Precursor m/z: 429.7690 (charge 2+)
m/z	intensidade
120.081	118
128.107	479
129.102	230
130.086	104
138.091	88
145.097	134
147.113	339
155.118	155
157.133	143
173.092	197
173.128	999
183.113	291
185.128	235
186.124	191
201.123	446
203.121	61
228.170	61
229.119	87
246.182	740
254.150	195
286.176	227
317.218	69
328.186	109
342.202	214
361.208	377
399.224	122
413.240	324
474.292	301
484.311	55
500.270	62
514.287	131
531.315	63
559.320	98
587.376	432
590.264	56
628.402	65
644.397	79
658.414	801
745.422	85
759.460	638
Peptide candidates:
#1 VTALIDVK (very high)
PTMs: none; Elemental formula: C39H71N9O12; Theoretical neutral mass: 857.5222 Da; Matched intensity: 79%; Cleavages seen: 7 of 7; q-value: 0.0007; Protein's organism: Dehalobacter restrictus; Observed mass: 857.523 Da
Peak identities: y1-H2O at 129.102, y1-NH3 at 130.086, int(TA-CO) at 145.097, y1 at 147.113, int(AL-CO) at 157.133, int(TA) at 173.092, a2 at 173.128, b2-H2O at 183.113, int(AL) at 185.128, b2 at 201.123, y2-H2O at 228.170, int(ID) at 229.119, y2 at 246.182, b3-H2O at 254.150, int(TAL) at 286.176, int(IDV) at 328.186, int(LID) at 342.202, y3 at 361.208, int(ALID) at 413.240, y4 at 474.292, y5 at 587.376, y6 at 658.414, y7 at 759.460

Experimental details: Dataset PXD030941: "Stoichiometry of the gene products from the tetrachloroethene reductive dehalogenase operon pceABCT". Sample from Dehalobacter restrictus. Proteins were subjected to digestion with trypsin. Setup: Orbitrap Exploris 480, HCD.